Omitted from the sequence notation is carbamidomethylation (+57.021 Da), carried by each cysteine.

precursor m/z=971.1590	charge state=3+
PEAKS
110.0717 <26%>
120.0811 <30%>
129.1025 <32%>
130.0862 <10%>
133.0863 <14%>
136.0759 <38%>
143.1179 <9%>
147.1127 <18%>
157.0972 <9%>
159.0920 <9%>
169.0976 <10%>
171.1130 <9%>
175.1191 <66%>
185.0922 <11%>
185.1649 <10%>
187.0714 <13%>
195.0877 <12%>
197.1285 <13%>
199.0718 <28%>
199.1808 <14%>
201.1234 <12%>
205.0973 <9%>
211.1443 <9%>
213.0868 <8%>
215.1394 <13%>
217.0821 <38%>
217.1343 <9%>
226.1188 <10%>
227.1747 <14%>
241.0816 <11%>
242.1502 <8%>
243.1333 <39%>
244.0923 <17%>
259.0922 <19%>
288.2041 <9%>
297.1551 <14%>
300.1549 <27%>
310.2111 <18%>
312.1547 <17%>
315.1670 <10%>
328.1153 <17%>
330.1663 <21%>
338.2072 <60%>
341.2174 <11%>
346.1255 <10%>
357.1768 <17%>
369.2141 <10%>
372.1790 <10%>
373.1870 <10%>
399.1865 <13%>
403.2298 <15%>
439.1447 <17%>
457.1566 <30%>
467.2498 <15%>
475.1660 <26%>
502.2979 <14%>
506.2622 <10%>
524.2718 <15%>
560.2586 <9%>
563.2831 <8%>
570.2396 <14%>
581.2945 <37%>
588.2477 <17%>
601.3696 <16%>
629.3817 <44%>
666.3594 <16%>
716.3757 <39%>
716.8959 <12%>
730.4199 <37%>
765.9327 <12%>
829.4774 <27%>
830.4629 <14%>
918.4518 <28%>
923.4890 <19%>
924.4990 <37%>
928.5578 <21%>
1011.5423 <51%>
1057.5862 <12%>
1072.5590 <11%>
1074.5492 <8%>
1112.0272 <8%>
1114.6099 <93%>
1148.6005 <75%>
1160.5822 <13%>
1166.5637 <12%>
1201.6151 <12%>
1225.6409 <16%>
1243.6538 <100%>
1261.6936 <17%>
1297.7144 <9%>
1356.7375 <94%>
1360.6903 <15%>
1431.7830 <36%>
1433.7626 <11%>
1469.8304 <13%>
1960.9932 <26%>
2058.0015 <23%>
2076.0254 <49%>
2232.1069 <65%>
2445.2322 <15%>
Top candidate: [Gln->pyro-Glu]-QLLEGGVGVDDGEEVGLLHSGHTPIMIR, probability 0.99
Mods: cyclisation to pyroglutamate on the N-terminus
Formula: C126H203N35O42S
Theoretical neutral mass: 2910.4546 Da
Backbone bonds with an ion: 17 of 27
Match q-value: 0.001
Fragment assignments:
175.1191: y1
288.2041: y2
629.3817: y5
1011.5423: y9
1148.6005: y10
1261.6936: y11
1431.7830: y13
765.9327: y14^2
830.4629: y15^2
923.4890: y17^2
1960.9932: y18
2076.0254: y19
2232.1069: y21
2445.2322: y24
338.2072: b3
467.2498: b4
524.2718: b5
581.2945: b6
2058.0015: y19-H2O
506.2622: b5-H2O
563.2831: b6-H2O
197.1285: a2
310.2111: a3
129.1025: int GV-CO
143.1179: int GL-CO
157.0972: int GV
171.1130: int GL
187.0714: int EG
195.0877: int GH
199.1808: int LL-CO
211.1443: int PI
215.1394: int LE-CO
227.1747: int LL
241.0816: int EE-H2O
243.1333: int LE
244.0923: int EGG
259.0922: int EE
300.1549: int LEG
357.1768: int LEGG
110.0717: H immonium

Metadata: Species listed for the study: Spodoptera frugiperda and Trichoplusia ni. Recorded for this sample: strain: Sf21; material: cells; extract: tryptic peptides, high pH reversed-phase prefractionated; method: MaxQuant Andromeda peak list, HCD FTMS. Protease: trypsin. Fragment m/z values are singly charged equivalents where a charge could be assigned, and as recorded otherwise.